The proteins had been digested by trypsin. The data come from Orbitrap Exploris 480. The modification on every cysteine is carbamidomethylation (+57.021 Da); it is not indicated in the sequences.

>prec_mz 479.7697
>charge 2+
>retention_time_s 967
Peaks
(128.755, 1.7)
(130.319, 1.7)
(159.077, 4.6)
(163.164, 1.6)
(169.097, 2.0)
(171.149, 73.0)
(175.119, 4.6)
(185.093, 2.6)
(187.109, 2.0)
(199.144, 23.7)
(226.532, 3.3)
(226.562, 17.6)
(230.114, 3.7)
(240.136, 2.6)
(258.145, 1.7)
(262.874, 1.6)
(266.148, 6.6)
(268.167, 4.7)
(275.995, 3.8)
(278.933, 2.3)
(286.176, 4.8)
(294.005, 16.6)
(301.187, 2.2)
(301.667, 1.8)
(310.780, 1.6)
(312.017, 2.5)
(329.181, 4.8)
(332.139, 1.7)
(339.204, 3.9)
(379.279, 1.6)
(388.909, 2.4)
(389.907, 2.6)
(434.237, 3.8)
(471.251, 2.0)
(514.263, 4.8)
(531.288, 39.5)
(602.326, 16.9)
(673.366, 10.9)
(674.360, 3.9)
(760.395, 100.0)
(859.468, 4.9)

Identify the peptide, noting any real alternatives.
VVSAAPSATR
Confidence: 0.99

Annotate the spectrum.
y8 at 760.395 | a2 at 171.149 | y5 at 531.288 | b2 at 199.144 | y6 at 602.326 | y7 at 673.366 | y5++ at 266.148 | y9 at 859.468 | b3 at 286.176 | VSAA internal at 329.181 | y5-NH3 at 514.263 | b3-H2O at 268.167 | y1 at 175.119 | SA internal at 159.077 | b4-H2O at 339.204 | y4 at 434.237 | SAA internal at 230.114 | AAP internal at 240.136 | PS internal at 185.093 | VS internal at 187.109 | AP internal at 169.097 | y6++ at 301.667 | VSA internal at 258.145

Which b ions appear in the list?
b2 and b3.

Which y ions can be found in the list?
y1, y4, y5, y6, y7, y8 and y9.

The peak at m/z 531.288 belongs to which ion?
The peak at m/z 531.288 is the ion y5, which here means the last 5 residues (PSATR), charge 1+.